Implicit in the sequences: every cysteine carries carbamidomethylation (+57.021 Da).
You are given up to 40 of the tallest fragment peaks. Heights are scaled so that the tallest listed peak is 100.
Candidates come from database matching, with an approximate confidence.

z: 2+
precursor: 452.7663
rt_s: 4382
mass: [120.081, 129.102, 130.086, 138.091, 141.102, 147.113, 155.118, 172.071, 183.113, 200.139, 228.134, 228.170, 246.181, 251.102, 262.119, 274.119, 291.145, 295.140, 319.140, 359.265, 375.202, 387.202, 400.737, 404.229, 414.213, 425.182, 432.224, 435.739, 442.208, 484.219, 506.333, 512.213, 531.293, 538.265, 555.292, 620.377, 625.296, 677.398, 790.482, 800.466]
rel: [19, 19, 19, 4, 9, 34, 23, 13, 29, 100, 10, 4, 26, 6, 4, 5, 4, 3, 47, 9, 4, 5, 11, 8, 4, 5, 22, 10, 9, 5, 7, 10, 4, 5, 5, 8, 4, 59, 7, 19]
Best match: NLGNFIVK [99%]
Mods: none
Calculated monoisotopic mass: 903.5178 Da
Explained intensity: 69%
Bonds covered: 7 of 7
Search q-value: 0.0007
Protein's organism: Bos taurus
Precursor neutral mass: 903.518 Da
Peak identities: 147.113 = y1, 246.181 = y2, 359.265 = y3, 506.333 = y4, 620.377 = y5, 677.398 = y6, 790.482 = y7, 228.134 = b2, 129.102 = y1-H2O, 130.086 = y1-NH3, 228.170 = y2-H2O, 200.139 = a2, 172.071 = int. GN, 262.119 = int. NF, 319.140 = int. GNF, 375.202 = int. NFI, 432.224 = int. LGNF, 120.081 = Imm-F

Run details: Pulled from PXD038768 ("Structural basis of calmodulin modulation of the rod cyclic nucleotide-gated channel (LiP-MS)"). The analysed material came from Bos taurus. Sample details: material: rod outer segment membranes. Protease: trypsin. Spectra were recorded on Orbitrap Exploris 480 using HCD fragmentation.